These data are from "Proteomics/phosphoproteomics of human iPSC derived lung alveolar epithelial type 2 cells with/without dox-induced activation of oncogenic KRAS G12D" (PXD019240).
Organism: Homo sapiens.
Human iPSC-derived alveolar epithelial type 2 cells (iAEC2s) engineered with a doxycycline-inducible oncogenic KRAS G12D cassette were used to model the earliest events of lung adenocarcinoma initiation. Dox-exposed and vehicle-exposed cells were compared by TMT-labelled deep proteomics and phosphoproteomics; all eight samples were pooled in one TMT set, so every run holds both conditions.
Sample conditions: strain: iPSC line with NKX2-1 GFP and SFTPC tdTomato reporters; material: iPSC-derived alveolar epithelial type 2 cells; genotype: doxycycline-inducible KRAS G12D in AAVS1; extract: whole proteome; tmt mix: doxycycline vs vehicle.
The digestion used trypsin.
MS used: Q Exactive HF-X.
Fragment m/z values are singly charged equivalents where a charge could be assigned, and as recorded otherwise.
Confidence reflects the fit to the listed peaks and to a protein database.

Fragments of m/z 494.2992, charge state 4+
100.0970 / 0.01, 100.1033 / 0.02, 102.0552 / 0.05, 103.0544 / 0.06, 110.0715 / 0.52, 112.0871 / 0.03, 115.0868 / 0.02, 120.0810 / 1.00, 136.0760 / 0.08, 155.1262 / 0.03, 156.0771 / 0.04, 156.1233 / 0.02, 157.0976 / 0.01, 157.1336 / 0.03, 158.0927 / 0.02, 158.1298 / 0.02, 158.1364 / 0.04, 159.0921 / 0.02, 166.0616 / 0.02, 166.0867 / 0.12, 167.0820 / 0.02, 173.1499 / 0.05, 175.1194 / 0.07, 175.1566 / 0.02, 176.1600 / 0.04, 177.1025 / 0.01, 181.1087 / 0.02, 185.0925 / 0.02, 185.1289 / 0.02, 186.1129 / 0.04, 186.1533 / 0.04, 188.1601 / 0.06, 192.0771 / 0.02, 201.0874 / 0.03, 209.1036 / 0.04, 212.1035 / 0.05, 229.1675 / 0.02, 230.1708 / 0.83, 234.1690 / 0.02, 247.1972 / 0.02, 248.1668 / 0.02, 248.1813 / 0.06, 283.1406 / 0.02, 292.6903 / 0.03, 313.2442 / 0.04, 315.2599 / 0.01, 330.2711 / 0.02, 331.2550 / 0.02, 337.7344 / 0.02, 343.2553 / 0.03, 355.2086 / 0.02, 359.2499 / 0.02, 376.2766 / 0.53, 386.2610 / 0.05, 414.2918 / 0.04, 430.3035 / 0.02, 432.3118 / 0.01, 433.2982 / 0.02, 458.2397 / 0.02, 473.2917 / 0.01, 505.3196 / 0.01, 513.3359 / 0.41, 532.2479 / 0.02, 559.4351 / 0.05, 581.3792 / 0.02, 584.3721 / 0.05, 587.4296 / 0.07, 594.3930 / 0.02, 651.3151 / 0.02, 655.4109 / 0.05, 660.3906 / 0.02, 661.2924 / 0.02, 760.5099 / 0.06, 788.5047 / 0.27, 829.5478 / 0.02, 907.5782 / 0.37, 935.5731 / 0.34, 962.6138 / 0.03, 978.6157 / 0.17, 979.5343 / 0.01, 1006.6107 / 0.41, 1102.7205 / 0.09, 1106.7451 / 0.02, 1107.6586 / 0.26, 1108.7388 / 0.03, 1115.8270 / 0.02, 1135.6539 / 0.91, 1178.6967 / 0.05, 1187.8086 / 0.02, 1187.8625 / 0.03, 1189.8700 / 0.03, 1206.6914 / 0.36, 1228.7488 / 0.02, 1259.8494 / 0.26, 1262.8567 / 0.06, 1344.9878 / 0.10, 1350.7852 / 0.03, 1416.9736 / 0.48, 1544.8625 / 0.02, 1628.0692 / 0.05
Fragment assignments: y1 +K(+229.16) 376.2766; y2 +H 513.3359; y3 +A 584.3721; y3++ 292.6903; y4 +A 655.4109; b1 +(+229.16)-K(+229.16) 587.4296; b2++ +S 337.7344; b3 +N 788.5047; b4 +F 935.5731; b5 +A 1006.6107; b6 +E 1135.6539; b7 +A 1206.6914; b8++ +L 660.3906; y1-NH3 359.2499; a1 559.4351; a3 760.5099; a4 907.5782; a5 978.6157; a6 1107.6586; a7 1178.6967; internal AL-CO 157.1336; internal AH-CO 181.1087; internal AL 185.1289; internal AE 201.0874; internal AH 209.1036; imm(E) 102.0552; imm(H) 110.0715; imm(F) 120.0810; cleaved tag 230.1708
Likeliest peptide: (+229.16)-K(+229.16)SNFAEALAAHK(+229.16)
Chance of being right: 99%
Share of listed intensity explained: 71%
Cleavages seen: 11 of 11
Species: Homo sapiens
Observed mass: 1973.168 Da
Residues whose order the peaks leave open: none